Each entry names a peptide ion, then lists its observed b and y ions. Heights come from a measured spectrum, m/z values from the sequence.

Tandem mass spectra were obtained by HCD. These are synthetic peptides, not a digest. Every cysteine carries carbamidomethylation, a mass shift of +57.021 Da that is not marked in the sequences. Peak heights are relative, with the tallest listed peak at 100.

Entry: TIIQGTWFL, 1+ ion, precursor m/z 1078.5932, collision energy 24
215.139 12 b2
279.170 3 y2
328.223 10 b3
456.282 21 b4
465.250 11 y3
513.303 19 b5
566.297 4 y4
614.351 60 b6
623.319 18 y5
751.377 79 y6
800.430 100 b7
864.461 58 y7
947.499 85 b8

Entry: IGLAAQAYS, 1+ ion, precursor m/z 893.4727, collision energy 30
171.113 28 b2
269.113 50 y2
284.197 89 b3
340.150 14 y3
355.234 89 b4
426.271 100 b5
468.209 42 y4
539.246 14 y5
554.330 72 b6
625.367 89 b7
788.430 19 b8

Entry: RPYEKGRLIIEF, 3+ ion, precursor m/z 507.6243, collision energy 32
166.086 65 y1
254.161 3 b2
295.129 2 y2
408.213 10 y3
417.224 3 b3
444.246 7 b7^2
500.788 10 b8^2
546.267 7 b4
557.330 64 b9^2
613.872 49 b10^2
678.393 100 b11^2
847.504 3 y7

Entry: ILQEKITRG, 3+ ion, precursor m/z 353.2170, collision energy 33
227.175 2 b2
232.140 5 y2
287.687 6 y5^2
333.188 50 y3
352.208 2 y6^2
416.238 6 y7^2
446.272 74 y4
472.780 19 y8^2
574.367 65 y5
612.372 1 b5
703.410 100 y6
831.468 17 y7